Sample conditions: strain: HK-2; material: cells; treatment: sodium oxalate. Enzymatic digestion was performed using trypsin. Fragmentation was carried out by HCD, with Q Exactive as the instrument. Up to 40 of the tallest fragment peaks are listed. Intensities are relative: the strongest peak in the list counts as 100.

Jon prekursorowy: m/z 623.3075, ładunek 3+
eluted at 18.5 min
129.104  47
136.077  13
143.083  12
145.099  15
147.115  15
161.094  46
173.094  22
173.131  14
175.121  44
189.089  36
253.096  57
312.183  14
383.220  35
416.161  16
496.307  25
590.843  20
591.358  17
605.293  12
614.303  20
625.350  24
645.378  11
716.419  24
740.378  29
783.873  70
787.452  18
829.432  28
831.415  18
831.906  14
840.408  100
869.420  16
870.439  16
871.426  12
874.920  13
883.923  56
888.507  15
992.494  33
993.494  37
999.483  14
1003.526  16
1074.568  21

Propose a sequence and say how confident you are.
- TSLGRPEEEEDELAHR | 0.99

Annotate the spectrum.
a2: 161.094
y1: 175.121
b2: 189.089
y2: 312.183
y3: 383.220
y4: 496.307
y5: 625.350
y6: 740.378
y13^2: 783.873
y14-18^2: 831.415
y14-17^2: 831.906
y14^2: 840.408
y7: 869.420
b8: 870.439
y15-18^2: 874.920
y15^2: 883.923
b9: 999.483

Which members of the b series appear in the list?
b2, b8 and b9.

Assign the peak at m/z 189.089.
m/z: 189.089 | Ion: b2 | Description: the first 2 residues (TS), charge 1+